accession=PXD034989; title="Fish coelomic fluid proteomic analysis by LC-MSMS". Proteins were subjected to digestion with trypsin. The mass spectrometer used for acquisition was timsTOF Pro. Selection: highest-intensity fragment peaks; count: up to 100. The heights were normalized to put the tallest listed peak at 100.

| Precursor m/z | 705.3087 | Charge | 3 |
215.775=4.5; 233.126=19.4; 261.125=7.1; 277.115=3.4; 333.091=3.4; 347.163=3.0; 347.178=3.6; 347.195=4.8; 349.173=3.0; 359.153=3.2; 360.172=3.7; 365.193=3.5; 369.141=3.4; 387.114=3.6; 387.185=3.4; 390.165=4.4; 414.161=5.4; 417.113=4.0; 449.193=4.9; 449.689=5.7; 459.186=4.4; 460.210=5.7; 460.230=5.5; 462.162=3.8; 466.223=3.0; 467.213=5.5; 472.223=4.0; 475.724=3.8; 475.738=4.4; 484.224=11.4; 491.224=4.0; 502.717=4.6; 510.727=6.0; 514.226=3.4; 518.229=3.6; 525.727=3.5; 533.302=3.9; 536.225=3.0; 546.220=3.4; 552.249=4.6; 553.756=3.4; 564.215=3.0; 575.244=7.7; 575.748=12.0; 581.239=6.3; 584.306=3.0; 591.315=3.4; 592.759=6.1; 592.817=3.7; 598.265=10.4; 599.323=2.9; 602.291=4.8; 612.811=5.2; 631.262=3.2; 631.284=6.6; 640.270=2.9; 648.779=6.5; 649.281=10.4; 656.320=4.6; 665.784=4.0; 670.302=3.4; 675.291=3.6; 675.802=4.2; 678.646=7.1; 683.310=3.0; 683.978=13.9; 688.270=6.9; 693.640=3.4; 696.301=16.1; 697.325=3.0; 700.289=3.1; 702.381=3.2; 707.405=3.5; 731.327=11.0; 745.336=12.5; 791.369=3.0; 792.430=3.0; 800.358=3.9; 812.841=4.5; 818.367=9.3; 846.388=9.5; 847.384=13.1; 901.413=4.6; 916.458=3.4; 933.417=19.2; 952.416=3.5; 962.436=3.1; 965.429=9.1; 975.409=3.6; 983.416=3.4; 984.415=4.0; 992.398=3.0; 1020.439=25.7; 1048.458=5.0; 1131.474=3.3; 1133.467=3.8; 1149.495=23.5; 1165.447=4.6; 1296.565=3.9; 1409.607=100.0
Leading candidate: RAETGSESFTM(ox)GMNHLSDK (0.85); else RAETGSESFTMGM(ox)NHLSDK (0.05)
These differ only in where the modification sits.
Modifications: oxidation on M11
Elemental formula: C85H136N26O33S2
Theoretical neutral mass: 2112.9205 Da
Intensity explained: 22%
Backbone bonds with an ion: 10 of 18
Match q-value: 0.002
Protein: Cystein proteinase inhibitor protein salarin (salarin, Q70SU8)
Residues: 234-252
Measured neutral mass: 2112.904 Da
Labelled peaks (best match): 1149.495 is y10; 683.978 is prec-64^3; 731.327 is b7; 598.265 is b11-18^2; 649.281 is y11^2 isotope; 818.367 is b8; 965.429 is b9; 575.244 is y10^2; 648.779 is y11^2; 1048.458 is y9; 602.291 is b6; 901.413 is y8; 984.415 is b18^2; 800.358 is y14^2; 1296.565 is y11; 975.409 is b18-18^2; 1131.474 is y10-18; 349.173 is y3; 683.310 is y12-18^2; 599.323 is y5; 640.270 is y11-17^2